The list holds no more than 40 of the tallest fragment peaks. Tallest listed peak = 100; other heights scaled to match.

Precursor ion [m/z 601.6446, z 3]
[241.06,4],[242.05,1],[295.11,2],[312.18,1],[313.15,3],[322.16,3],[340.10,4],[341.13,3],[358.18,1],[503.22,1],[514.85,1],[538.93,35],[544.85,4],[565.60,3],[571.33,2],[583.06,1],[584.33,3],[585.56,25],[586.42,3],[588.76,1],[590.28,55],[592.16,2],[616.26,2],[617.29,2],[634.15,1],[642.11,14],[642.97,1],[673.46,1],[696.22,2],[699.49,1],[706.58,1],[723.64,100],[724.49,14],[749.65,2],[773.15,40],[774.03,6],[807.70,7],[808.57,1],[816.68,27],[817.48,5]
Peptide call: GNSVYIPRDEAFGHLK - 90%
PTMs: none | Chemical formula: C81H123N23O24 | Calculated mass: 1801.9111 Da | Precursor error: +0.5 ppm | Intensity explained: 57% | Bond coverage: 5 of 15 | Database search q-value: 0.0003 | From protein: Lipoxygenase (KIW84_045830, A0A9D4XK01) | Location: 288-303 | Organism: Pisum sativum | Observed mass: 1801.912 Da | Residues the ladder does not order: G1-N2, P7-K16
Fragment annotation: b3-H2O (241.06), b4-H2O (340.10), y14^3+ (544.85), y5-NH3 (584.33), y10^2+ (585.56), y11^2+ (642.11), y12^2+ (723.64), y13^2+ (773.15), y14^2+ (816.68)

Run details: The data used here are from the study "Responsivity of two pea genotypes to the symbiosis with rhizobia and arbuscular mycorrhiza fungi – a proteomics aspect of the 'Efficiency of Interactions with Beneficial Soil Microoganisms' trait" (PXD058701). The sample was obtained from Lathyrus oleraceus. The study compares root proteome responses of a highly symbiotically responsive pea genotype (k-8274) and a low-responsive genotype (k-3358) grown in non-sterile soil. Plants were left uninoculated, given mineral nitrogen, inoculated with rhizobia, or co-inoculated with rhizobia and arbuscular mycorrhizal fungi, and roots were harvested after four weeks. This deposit holds only a subset of runs (control and rhizobia plus AMF). Sample conditions: strain: k-3358 (low responsive); material: root; treatment: non-inoculated control; time: 4 weeks growth; medium: non-sterile soil. Proteins were cut into peptides with trypsin. Data were collected with CID fragmentation on LTQ Orbitrap. Low-resolution MS/MS; allow 0.5 m/z on fragment masses.